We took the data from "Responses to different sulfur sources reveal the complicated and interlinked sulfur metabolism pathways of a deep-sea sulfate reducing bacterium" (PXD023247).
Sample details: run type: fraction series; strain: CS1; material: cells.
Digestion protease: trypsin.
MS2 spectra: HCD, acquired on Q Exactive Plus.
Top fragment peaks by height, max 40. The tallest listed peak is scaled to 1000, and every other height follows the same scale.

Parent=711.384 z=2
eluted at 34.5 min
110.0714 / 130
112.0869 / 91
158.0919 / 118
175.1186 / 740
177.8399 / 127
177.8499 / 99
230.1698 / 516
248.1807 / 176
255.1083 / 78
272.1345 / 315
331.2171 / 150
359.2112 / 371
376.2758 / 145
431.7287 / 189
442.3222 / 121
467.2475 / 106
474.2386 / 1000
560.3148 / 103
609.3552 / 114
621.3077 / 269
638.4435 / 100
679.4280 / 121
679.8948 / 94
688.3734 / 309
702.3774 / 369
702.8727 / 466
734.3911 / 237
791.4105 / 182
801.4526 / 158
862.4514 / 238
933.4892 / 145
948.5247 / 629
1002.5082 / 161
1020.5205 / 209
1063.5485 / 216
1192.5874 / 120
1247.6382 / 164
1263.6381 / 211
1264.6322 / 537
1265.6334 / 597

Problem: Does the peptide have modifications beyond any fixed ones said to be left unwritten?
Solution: Yes, this peptide has a TMT 6/10/11-plex tag on the N-terminus.

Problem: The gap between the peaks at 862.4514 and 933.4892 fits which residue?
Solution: A difference of 71.0378 is observed; it matches alanine (A), residue mass 71.0371.

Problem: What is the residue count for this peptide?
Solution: A total of 11 residues.

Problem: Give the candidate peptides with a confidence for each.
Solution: (+229.16)-EDFLGAASINR - 0.99

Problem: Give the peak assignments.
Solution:
112.0869,R-NH3 immonium
158.0919,y1-NH3+
175.1186,y1+
230.1698,cleaved tag
272.1345,y2-NH3+
331.2171,a1+
359.2112,b1+
474.2386,b2+
560.3148,y5+
621.3077,b3+
688.3734,y7+
702.3774,precursor-H2O++
702.8727,precursor-NH3++
734.3911,b4+
791.4105,b5+
801.4526,y8+
862.4514,b6+
933.4892,b7+
948.5247,y9+
1002.5082,b8-H2O+
1020.5205,b8+
1063.5485,y10+
1247.6382,b10+

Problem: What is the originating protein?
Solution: succinate dehydrogenase (DQK91_21635, A0A6P1ZE78), residues 168 to 178.

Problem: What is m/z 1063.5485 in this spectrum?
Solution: Ion y10+ is the peak at m/z 1063.5485: the last 10 residues (DFLGAASINR), charge 1+.

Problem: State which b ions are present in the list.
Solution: b1, b2, b3, b4, b5, b6, b7, b8 and b10.